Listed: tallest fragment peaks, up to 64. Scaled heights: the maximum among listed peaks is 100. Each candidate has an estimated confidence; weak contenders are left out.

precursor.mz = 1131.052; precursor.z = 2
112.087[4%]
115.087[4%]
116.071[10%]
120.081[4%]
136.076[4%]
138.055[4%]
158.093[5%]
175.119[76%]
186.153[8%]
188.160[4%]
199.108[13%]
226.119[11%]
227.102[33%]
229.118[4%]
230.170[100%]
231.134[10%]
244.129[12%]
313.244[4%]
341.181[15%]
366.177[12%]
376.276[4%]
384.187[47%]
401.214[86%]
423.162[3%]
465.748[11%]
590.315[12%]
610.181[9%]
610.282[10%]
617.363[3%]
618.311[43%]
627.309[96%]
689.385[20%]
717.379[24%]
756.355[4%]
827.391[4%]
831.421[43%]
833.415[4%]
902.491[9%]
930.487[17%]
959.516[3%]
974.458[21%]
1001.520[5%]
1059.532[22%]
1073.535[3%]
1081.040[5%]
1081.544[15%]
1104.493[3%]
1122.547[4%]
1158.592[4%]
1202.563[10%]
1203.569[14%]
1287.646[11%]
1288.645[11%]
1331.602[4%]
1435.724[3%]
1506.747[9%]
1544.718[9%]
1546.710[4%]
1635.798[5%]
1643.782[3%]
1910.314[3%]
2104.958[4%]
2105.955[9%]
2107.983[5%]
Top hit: [TMT6plex]-C[Carbamidomethyl]K[Succinyl]VNVEVEFAEPEPER
How sure: strong, 90%
Modifications: a TMT 6/10/11-plex tag on the N-terminus, carbamidomethylation on C1 and succinylation on K2
Molecular formula: C95[13C]4H154N23[15N]O34S
Matched intensity: 79%
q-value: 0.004
Order not shown by the fragments: C1-K2, P12-E13, P14-E15
Assignments:
m/z 112.087: imm(R-NH3)
m/z 120.081: imm(F)
m/z 158.093: y1-NH3
m/z 175.119: y1
m/z 199.108: internal EP-CO
m/z 227.102: internal EP
m/z 229.118: internal VE
m/z 230.170: tag ion
m/z 384.187: y3-NH3
m/z 401.214: y3
m/z 590.315: a2
m/z 610.282: y5-NH3
m/z 618.311: b2
m/z 627.309: y5
m/z 689.385: a3
m/z 717.379: b3
m/z 756.355: y6
m/z 827.391: y7
m/z 831.421: b4
m/z 902.491: a5
m/z 930.487: b5
m/z 974.458: y8
m/z 1059.532: b6
m/z 1122.547: precursor-NH3++
m/z 1158.592: b7
m/z 1202.563: y10
m/z 1203.569: y10 M+1
m/z 1287.646: b8
m/z 1288.645: b8 M+1
m/z 1331.602: y11
m/z 1544.718: y13
m/z 1643.782: y14

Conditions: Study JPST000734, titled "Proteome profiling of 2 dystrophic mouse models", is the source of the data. This one is from Mus musculus. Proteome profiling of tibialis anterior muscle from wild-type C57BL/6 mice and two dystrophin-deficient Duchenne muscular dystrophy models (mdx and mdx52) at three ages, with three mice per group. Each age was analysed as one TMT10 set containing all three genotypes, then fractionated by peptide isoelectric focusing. Sample conditions: strain: C57BL/6 background; material: tibialis anterior muscle; health: mixed: healthy and Duchenne muscular dystrophy models; time: 16 weeks of age; multiplexed genotypes: wild type, mdx, mdx52 (3 mice each); fraction: IEF fraction 12. Enzymatic digestion was performed using trypsin. Note that the data were acquired on Q Exactive with HCD fragmentation.